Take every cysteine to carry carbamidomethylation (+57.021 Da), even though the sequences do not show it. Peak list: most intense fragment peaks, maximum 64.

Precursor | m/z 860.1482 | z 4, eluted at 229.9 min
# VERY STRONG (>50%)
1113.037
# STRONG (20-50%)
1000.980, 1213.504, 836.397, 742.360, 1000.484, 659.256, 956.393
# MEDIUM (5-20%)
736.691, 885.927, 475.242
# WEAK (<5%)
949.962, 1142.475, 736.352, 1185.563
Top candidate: ADGFHMPAEWAPQTQVWMVWPERPDNWR [very likely]
Chemical formula: C158H217N43O41S2
Monoisotopic mass: 3436.5659 Da
Mass error: -0.6 ppm
Backbone bonds with an ion: 9 of 27
Protein's organism: Pseudomonas putida
Precursor neutral mass: 3436.564 Da
Residues whose order the peaks leave open: A1-M6, P7-E9, P12-Q13, W17-D25, N26-R28
Interpreted peaks:
1113.04	y17 2+
1000.98	y15 2+ isotope
1213.50	b11
836.40	y12 2+
742.36	y17 3+
1000.48	y15 2+
659.26	b6
956.39	b9
885.93	y13 2+
475.24	y3
949.96	y14 2+
1142.48	b10

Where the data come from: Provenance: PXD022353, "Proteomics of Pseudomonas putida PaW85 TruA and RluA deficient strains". Sample from Pseudomonas putida KT2440. The sample: strain: PaW85 (KT2440 isogenic); material: whole cells; genotype: truA deletion; medium: M9 glucose + casamino acids; time: mid-log phase. Proteins were digested with trypsin. Tandem mass spectra were obtained on LTQ Orbitrap XL.